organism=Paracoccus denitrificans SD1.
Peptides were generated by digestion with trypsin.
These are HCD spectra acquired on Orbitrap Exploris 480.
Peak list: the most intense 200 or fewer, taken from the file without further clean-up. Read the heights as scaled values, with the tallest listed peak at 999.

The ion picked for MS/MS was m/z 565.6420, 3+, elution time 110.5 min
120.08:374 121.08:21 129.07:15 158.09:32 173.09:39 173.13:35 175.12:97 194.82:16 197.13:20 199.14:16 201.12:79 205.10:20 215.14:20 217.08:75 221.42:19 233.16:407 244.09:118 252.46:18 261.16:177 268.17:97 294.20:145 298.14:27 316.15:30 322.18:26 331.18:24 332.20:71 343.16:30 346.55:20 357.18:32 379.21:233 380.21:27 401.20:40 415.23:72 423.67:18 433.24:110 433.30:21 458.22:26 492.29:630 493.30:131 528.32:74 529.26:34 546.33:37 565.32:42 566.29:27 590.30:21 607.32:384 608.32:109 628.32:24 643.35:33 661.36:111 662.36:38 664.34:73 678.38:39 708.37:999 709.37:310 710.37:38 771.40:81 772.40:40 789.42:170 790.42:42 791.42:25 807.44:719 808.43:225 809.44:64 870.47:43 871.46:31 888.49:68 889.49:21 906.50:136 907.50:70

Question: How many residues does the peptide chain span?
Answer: The peptide has 15 residues.

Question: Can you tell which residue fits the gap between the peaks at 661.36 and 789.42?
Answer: Here the gap is 128.06, a match for glutamine (Q) with its residue mass of 128.06.

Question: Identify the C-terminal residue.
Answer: Arginine (R).

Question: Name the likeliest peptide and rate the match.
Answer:
- FLATLDQVVTDLGFR (confidence 0.99)

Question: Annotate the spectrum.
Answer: 175.12: y1+ | 322.18: y2+ | 379.21: y3+ | 492.29: y4+ | 607.32: y5+ | 708.37: y6+ | 807.44: y7+ | 906.50: y8+ | 261.16: b2+ | 332.20: b3+ | 433.24: b4+ | 546.33: b5+ | 661.36: b6+ | 789.42: b7+ | 888.49: b8+ | 158.09: y1-NH3+ | 590.30: y5-NH3+ | 415.23: b4-H2O+ | 528.32: b5-H2O+ | 643.35: b6-H2O+ | 771.40: b7-H2O+ | 870.47: b8-H2O+ | 871.46: b8-NH3+ | 233.16: a2+ | 173.09: internal-AT | 173.13: internal-VT-CO | 197.13: internal-TL-H2O | 199.14: internal-VV | 201.12: internal-VT | 205.10: internal-GF | 215.14: internal-TL | 217.08: internal-TD | 244.09: internal-DQ | 298.14: internal-VTD-H2O | 316.15: internal-VTD | 343.16: internal-DQV | 357.18: internal-LDQ | 401.20: internal-ATLD | 458.22: internal-TLDQ | 120.08: immonium F | 121.08: immonium F isotope | 380.21: y3+ isotope | 493.30: y4+ isotope | 608.32: y5+ isotope | 662.36: b6+ isotope | 709.37: y6+ isotope | 710.37: y6+ 2nd isotope | 772.40: b7-H2O+ isotope | 790.42: b7+ isotope | 791.42: b7+ 2nd isotope | 808.43: y7+ isotope | 809.44: y7+ 2nd isotope | 889.49: b8+ isotope | 907.50: y8+ isotope